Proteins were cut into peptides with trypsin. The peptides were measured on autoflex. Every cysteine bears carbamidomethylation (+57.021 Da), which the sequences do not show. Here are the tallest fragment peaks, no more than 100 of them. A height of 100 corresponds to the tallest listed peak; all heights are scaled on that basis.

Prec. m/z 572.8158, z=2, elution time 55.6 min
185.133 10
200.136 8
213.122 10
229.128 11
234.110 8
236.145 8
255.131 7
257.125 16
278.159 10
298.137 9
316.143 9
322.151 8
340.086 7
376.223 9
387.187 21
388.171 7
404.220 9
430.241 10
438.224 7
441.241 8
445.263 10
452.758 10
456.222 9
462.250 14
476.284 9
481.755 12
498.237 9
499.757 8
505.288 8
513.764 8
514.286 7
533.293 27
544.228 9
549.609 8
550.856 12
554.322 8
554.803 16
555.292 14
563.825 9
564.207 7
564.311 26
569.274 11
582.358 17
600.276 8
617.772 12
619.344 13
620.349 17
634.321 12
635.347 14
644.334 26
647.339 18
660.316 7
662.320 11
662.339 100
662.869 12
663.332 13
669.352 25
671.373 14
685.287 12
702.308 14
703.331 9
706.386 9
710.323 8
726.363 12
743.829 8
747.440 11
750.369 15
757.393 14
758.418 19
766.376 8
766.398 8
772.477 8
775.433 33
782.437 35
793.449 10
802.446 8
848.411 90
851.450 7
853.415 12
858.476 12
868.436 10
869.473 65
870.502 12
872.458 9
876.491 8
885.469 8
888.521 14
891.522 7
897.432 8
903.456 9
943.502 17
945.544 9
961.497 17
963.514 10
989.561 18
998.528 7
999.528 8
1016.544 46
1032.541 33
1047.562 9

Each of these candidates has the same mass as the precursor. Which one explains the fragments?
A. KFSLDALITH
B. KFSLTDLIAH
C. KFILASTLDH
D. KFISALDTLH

A, that is, KFSLDALITH. Matches among the b and y ions: 11 for A, 6 for B, 4 for C and 7 for D.

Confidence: 99%
Annotated peaks:
- 257.125: y2
- 554.322: y5
- 669.352: y6
- 782.437: y7
- 869.473: y8
- 1016.544: y9
- 476.284: b4
- 662.339: b6
- 775.433: b7
- 888.521: b8
- 989.561: b9
- 851.450: y8-H2O
- 998.528: y9-H2O
- 644.334: b6-H2O
- 758.418: b7-NH3
- 870.502: b8-H2O
- 747.440: a7
- 563.825: precursor-H2O++
- 564.311: precursor-NH3++
- 387.187: internal SLDA
- 999.528: y9-H2O isotope